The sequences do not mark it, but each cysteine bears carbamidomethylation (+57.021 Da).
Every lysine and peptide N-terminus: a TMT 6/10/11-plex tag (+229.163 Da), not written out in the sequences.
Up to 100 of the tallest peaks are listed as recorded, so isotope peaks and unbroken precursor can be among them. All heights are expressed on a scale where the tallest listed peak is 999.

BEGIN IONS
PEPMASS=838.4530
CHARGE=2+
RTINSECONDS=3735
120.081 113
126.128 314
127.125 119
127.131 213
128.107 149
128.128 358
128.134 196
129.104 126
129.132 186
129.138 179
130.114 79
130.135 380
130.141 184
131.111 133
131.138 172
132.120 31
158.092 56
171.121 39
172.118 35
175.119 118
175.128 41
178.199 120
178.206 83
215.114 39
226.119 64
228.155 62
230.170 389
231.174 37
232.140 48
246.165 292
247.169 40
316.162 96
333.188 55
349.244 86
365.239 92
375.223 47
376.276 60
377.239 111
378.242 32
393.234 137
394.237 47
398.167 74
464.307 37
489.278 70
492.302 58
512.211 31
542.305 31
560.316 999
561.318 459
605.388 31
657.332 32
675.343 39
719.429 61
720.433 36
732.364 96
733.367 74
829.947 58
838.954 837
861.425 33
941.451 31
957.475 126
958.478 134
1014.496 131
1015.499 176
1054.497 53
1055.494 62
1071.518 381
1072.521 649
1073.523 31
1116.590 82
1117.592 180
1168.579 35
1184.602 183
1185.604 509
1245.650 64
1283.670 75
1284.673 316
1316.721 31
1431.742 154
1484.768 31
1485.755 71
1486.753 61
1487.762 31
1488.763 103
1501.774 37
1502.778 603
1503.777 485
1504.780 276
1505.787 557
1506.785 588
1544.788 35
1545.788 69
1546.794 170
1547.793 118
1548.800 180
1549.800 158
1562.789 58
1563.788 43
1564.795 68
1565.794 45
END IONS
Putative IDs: unassigned
Neutral mass: 1674.891 Da

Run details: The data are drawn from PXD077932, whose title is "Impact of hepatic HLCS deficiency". Species of origin: Mus musculus. The peptides result from digestion with trypsin. Instrument and fragmentation method: Orbitrap Fusion Lumos, HCD.